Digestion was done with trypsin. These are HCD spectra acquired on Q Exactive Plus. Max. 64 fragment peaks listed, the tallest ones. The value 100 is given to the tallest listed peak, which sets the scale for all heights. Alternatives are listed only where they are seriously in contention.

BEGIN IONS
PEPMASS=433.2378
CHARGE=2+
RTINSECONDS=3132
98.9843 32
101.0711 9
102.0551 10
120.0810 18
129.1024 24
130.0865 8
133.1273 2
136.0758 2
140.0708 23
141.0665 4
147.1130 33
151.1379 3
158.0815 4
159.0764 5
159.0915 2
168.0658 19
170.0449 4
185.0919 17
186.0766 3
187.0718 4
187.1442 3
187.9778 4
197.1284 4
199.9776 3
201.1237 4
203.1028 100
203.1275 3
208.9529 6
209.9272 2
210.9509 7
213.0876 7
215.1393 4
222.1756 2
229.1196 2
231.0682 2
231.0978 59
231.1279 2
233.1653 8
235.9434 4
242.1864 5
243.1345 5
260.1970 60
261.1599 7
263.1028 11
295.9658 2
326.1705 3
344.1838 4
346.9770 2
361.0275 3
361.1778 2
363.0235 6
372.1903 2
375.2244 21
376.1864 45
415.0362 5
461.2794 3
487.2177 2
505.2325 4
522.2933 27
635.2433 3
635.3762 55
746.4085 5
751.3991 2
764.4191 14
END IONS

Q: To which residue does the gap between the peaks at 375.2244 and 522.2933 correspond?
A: With a residue mass of 147.0684, phenylalanine (F) matches the gap of 147.0689.

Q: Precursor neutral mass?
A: In daltons, 864.461, from (m/z − 1.00728) × 2.

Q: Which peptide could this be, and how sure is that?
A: TELFDLK (99%)

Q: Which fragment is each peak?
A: 147.1130 -> y1, 260.1970 -> y2, 375.2244 -> y3, 522.2933 -> y4, 635.3762 -> y5, 764.4191 -> y6, 231.0978 -> b2, 344.1838 -> b3, 129.1024 -> y1-H2O, 130.0865 -> y1-NH3, 242.1864 -> y2-H2O, 746.4085 -> y6-H2O, 213.0876 -> b2-H2O, 326.1705 -> b3-H2O, 203.1028 -> a2, 201.1237 -> int. DL-CO, 215.1393 -> int. EL-CO, 229.1196 -> int. DL, 233.1653 -> int. LF-CO, 243.1345 -> int. EL, 261.1599 -> int. LF, 263.1028 -> int. FD, 376.1864 -> int. LFD, 505.2325 -> int. ELFD, 102.0551 -> immonium E, 120.0810 -> immonium F

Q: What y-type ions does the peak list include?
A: y1, y2, y3, y4, y5 and y6.

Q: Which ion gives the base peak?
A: Assignment for m/z 203.1028: a2, i.e. the first 2 residues (TE), charge 1+, minus CO.

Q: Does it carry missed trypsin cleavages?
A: No, none.

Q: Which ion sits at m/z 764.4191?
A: m/z 764.4191 corresponds to y6, i.e. the last 6 residues (ELFDLK), charge 1+.